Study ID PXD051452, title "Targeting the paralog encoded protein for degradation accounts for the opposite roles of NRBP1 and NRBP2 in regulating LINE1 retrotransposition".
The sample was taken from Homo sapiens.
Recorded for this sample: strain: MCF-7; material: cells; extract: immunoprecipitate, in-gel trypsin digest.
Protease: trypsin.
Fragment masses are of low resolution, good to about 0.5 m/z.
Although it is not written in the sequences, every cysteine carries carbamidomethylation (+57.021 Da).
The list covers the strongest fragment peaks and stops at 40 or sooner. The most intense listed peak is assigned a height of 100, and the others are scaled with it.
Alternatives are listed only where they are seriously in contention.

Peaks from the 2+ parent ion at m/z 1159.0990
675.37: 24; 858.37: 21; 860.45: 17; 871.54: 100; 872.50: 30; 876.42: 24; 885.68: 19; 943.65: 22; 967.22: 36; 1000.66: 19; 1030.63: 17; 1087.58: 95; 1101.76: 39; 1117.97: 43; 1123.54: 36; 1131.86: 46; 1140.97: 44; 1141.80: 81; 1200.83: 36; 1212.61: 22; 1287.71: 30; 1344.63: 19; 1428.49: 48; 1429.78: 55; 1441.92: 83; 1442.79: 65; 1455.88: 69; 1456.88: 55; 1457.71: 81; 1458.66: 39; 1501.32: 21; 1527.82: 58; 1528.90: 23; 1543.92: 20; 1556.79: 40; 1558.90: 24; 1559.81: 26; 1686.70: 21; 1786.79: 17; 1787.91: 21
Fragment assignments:
- y7, 675.37
- y9 +PV, 871.54
- y11 +SE, 1087.58
- y14 +ASV, 1344.63
- y15 +P[Oxidation], 1457.71
- y16 +T, 1558.90
- y17 +Q, 1686.70
- y18 +T, 1787.91
- y22^2, 1123.54
- b8, 860.45
- y18-18^2, 885.68
- b12-18, 1212.61
- y10 or y20-18^2, 1000.66
- y9 iso1, 872.50
- y15 iso1, 1458.66
- y16 iso1, 1559.81
Assignment: ADIVMTQTP[Oxidation]ASVSEPVGGTVTIK
P(correct): 50%
Other contenders: ADIVM[Oxidation]TQTPASVSEPVGGTVTIK - 20%; something unlisted - 30%
Positional isomers that this scan does not fully resolve.
Observed mass: 2316.183 Da